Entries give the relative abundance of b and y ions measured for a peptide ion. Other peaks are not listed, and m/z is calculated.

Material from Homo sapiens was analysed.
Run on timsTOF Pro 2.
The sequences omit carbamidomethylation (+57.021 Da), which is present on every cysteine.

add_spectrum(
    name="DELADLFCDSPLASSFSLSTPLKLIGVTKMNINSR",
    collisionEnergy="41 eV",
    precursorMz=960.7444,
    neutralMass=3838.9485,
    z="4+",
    moz=[657.309,1062.572,544.225,429.198,489.278,358.161,862.456,1345.762,963.504],
    y=[999,967,588,423,383,362,322,250,36],
    ion=["b6","y9","b5","b4","y4","b3","y7","y12","y8"]
)

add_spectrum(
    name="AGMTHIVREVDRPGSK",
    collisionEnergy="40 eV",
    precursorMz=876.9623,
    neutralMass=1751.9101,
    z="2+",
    moz=[887.458,1209.604,544.320,388.219,498.213,1493.818],
    y=[999,779,719,711,559,76],
    ion=["y8","b11","y5","y4","b5","y13"]
)

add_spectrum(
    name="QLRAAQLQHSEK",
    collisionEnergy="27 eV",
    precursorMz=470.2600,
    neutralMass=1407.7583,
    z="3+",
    moz=[391.238,584.315,500.246,631.834,640.857,363.187,435.227,628.305,540.325,940.485,781.468,668.384,909.526,741.389],
    y=[999,897,881,850,850,810,771,724,684,645,582,464,425,268],
    ion=["b7++","y10++","y4","b11++","y11++","y3","y7++","y5","b5","y8","b7","b6","b8","y6"]
)

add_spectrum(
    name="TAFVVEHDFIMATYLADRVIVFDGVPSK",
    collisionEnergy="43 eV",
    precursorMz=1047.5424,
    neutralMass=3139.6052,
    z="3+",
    moz=[487.287,784.399,1048.066,1405.715,749.383,419.229,608.856,647.340,991.524,758.430,1147.088,1312.165,602.314,331.198,1121.601,1462.703,848.451,905.448,1046.494],
    y=[999,883,704,699,664,525,519,468,450,445,445,445,416,404,364,323,248,121,115],
    ion=["y5","b7","y19++","b25++","y7","b4","y11++","b6","y18++","y14++","b20++","y23++","y6","y3","y20++","b13","y8","b16++","b9"]
)

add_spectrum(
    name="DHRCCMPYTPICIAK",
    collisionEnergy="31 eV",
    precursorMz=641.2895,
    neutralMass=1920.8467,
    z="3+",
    moz=[430.652,1062.565,365.131,351.204,860.296,611.234,802.449,701.401,253.093,560.710,597.307,852.859,479.178,531.786,965.512,491.265,569.225,604.349,757.337,716.302,401.728,796.317,835.388,659.760,1221.460,729.256,1120.412],
    y=[999,740,671,662,645,579,570,534,498,437,334,334,312,309,270,264,261,261,261,259,237,211,206,167,136,97,83],
    ion=["b6++","y9","b5++","y6++","b6","b9++","y7","y6","b2","b8++","y10++","b13++","b7++","y9++","y8","y4","b4","y5","y12++","b11++","y7++","b12++","y13++","b10++","b9","b5","b8"]
)

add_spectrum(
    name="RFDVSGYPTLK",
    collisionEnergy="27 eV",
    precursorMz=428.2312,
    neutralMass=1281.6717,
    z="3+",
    moz=[419.204,458.297,678.382,518.272,662.326,621.361,825.389,765.414],
    y=[999,870,561,457,442,403,393,99],
    ion=["b3","y4","y6","b4","b6","y5","b7","y7"]
)

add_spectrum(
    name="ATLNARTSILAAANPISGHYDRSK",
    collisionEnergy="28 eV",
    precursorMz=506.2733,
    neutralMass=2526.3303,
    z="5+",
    moz=[580.296,949.449,403.201,637.318,521.306,431.712,390.246,464.764,364.706,475.228,805.395,708.355,862.417,1112.642,1159.585,531.770,505.273,668.336,928.521,592.343,1064.567,1041.605,672.836,1062.533,1183.679,627.357,815.437,471.256,556.825],
    y=[999,674,629,575,554,533,508,491,479,462,458,454,437,420,404,387,379,350,341,337,329,258,254,254,241,204,204,133,50],
    ion=["y10++","y8","y6++","y11++","b10++","y7++","y3","b9++","b7++","y8++","y6","y13++","y7","b11","y10","y9++","y4","y5","b9","b12++","y20++","b10","y12++","y9","b12","b6","b8","b5","b11++"]
)

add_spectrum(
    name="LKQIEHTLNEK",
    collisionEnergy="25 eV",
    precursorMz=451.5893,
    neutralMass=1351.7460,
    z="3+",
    moz=[620.338,604.330,435.719,503.282,371.198,390.198,276.155,870.432,492.261,850.478,612.372,556.291,370.245,741.389],
    y=[999,783,563,537,528,484,471,467,431,383,379,374,326,251],
    ion=["y10++","y5","y7++","y4","y6++","y3","y2","y7","y8++","b7","b5","y9++","b3","y6"]
)

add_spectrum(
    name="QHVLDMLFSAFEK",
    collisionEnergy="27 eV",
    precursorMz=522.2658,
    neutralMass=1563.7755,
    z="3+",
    moz=[728.361,841.445,423.224,581.293,494.261,724.345,837.429,593.304],
    y=[999,731,709,695,644,630,449,340],
    ion=["y6","y7","y3","y5","y4","b6","b7","b5"]
)

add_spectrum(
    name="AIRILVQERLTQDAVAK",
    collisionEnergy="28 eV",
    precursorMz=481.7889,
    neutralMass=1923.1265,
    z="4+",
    moz=[565.812,501.291,341.230,567.398,540.338,647.404,679.375,317.218,388.255,804.465,454.314,596.880,423.240,732.389,711.433,503.282,735.917,629.841,768.946,666.466],
    y=[999,981,905,846,735,705,688,617,599,594,582,535,523,458,447,441,400,388,376,364],
    ion=["y10++","y9++","b3","b5","b9++","b11++","y12++","y3","y4","b14++","b4","b10++","y8++","y7","b12++","y5","y13++","y11++","b13++","b6"]
)

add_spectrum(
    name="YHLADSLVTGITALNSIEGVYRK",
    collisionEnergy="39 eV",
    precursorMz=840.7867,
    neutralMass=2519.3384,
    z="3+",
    moz=[1054.073,414.214,466.277,585.811,636.335,301.130,675.872,1350.738,589.830,811.449,760.925,1110.615,828.933,860.983,303.214,533.288,728.396,600.278,687.310,961.041,949.997,800.394,622.367,1065.569,529.269,1018.555,1342.700,1271.663,485.251,751.410,951.526,1455.784,1057.531,899.462,978.507,1178.653,864.494,1170.615],
    y=[999,966,914,881,862,849,790,790,783,777,705,673,659,640,633,627,594,588,568,561,522,490,470,444,431,418,405,392,340,340,327,313,248,229,170,137,65,65],
    ion=["y20++","b3","y3","b11++","b12++","b2","y12++","y12","y10++","y15++","y14++","y21++","b16++","y16++","y2","y9++","b14++","b5","b6","y18++","b18++","b7","y5","y9","b10++","y19++","b13","b12","b4","y6","y8","b14","b10","b8","b19++","y10","y7","b11"]
)

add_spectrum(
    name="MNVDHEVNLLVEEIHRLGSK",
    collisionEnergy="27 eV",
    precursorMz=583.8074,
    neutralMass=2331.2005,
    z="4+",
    moz=[584.328,640.870,994.532,534.793,234.145,526.745,697.412,246.091,937.018,697.410,754.433,470.203,404.250,825.356,726.288,868.489,1052.483,1068.580,560.352,597.245,939.399,363.647,939.537,810.494],
    y=[999,692,423,390,387,365,324,313,296,280,280,274,269,250,228,206,195,189,184,176,154,132,126,110],
    ion=["y10++","y11++","y17++","y9++","y2","b9++","y12++","b2","y16++","y6","y13++","b8++","y4","b7","b6","y15++","b9","y9","y5","b5","b8","b6++","y8","y7"]
)